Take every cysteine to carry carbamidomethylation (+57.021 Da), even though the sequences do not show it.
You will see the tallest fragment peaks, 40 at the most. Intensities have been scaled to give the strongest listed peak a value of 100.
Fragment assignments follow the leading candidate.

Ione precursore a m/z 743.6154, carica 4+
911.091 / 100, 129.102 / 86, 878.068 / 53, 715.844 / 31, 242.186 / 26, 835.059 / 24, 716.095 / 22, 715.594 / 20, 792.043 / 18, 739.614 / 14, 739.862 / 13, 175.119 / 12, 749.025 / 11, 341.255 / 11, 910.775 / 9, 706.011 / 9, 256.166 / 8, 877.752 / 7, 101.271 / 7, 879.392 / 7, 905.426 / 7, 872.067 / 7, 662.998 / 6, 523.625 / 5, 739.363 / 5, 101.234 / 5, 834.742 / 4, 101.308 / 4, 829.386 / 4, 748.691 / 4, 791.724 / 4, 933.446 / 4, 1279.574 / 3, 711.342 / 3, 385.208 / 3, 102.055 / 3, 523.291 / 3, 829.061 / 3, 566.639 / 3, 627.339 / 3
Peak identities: 175.119 y1 | 523.291 y13³⁺ | 748.691 y18³⁺ | 242.186 b2 | 341.255 b3 | 739.363 p-NH3⁴⁺ | 102.055 Imm-E | 523.625 y13³⁺ isotope | 739.614 p-NH3⁴⁺ isotope | 739.862 p-NH3⁴⁺ 2nd isotope
Interpretation: LKVEEEEECEEGQIPRPRPQHPER - 0.55
Precursor neutral mass: 2970.432 Da

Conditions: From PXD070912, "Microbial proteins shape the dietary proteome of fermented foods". The sample: material: tempeh; extract: SDS lysate, S-Trap tryptic peptides. Enzymatic digestion was performed using trypsin. Spectra were recorded on Orbitrap Exploris 480 using HCD fragmentation.